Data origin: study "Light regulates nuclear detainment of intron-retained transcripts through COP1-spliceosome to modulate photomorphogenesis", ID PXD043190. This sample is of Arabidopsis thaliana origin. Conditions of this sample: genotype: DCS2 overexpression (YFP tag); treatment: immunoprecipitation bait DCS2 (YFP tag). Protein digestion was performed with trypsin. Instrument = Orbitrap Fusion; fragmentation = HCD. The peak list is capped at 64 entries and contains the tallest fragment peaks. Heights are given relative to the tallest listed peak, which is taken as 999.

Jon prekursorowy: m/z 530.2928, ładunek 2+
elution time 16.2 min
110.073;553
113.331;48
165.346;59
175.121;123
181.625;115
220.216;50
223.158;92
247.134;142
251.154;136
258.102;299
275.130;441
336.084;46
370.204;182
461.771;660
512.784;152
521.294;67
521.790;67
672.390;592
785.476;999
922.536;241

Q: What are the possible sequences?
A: {"HHLGQNVVR": 0.99}

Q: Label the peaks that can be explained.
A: 175.121: y1, 672.390: y6, 785.476: y7, 922.536: y8, 461.771: y8 2+, 275.130: b2, 370.204: b3-H2O, 247.134: a2, 521.294: precursor-H2O 2+, 521.790: precursor-NH3 2+, 223.158: int(HL-CO), 251.154: int(HL), 110.073: immonium H

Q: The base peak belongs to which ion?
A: Identity of m/z 785.476: y7 - the last 7 residues (LGQNVVR), charge 1+.

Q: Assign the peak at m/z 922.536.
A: The ion y8 accounts for m/z 922.536: the last 8 residues (HLGQNVVR), charge 1+.

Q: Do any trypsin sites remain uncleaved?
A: None.

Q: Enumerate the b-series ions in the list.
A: b2.